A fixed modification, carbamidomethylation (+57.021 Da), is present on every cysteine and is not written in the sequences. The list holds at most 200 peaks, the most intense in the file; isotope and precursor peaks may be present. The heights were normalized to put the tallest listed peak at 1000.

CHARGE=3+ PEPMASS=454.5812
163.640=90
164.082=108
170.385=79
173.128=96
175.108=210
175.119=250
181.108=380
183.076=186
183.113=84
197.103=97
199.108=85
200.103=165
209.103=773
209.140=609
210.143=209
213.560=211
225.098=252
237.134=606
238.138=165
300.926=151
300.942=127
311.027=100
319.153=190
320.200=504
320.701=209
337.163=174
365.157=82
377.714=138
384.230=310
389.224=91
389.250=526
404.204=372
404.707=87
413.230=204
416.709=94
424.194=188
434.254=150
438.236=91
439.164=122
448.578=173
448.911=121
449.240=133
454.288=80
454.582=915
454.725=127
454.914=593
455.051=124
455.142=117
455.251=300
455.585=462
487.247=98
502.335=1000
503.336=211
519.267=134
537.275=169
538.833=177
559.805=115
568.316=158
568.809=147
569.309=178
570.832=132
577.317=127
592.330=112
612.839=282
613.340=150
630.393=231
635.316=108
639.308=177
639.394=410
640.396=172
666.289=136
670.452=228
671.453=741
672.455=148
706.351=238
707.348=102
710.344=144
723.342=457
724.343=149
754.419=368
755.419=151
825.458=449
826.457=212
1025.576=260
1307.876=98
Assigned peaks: y1 (175.119), a2 (181.108), int(AQ) (200.103), b2 (209.103), b3-H2O (319.153), y4^2+ (320.200), y4^2+ iso1 (320.701), b3 (337.163), y5^2+ (377.714), y2 (389.250), y6^2+ (413.230), b4 (424.194), precursor-H2O^3+ (448.578), precursor-H2O^3+ iso1 (448.911), precursor^3+ (454.582), precursor^3+ iso1 (454.914), precursor^3+ iso2 (455.251), precursor^3+ iso3 (455.585), b9^2+ (487.247), y3 (502.335), y3 iso1 (503.336), b5-H2O (519.267), b5 (537.275), y9-H2O^2+ (568.316), y9-NH3^2+ (568.809), y9-NH3^2+ iso1 (569.309), y9^2+ (577.317), y10^2+ (612.839), y10^2+ iso1 (613.340), y4 (639.394), y4 iso1 (640.396), b7 (723.342), b7 iso1 (724.343), y5 (754.419), y5 iso1 (755.419), y6 (825.458), y6 iso1 (826.457), y8 (1025.576)
Putative peptide: HAQSIADHIK[hydroxyisobutyryl]R
Chance of being right: 0.90
Molecular formula: C58H96N20O18
Precursor mass error: +0.5 ppm
Matched intensity: 58%
Bonds covered: 10 of 10
Observed mass: 1360.722 Da
Residues whose order the peaks leave open: none

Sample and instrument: Sample conditions: organism: Botrytis cinerea; strain: B05.10; material: mycelium; genotype: wild type; medium: YEPD; extract: anti-lactyllysine enriched tryptic peptides. Cleaved with trypsin. Spectra from Q Exactive HF, fragmentation method HCD.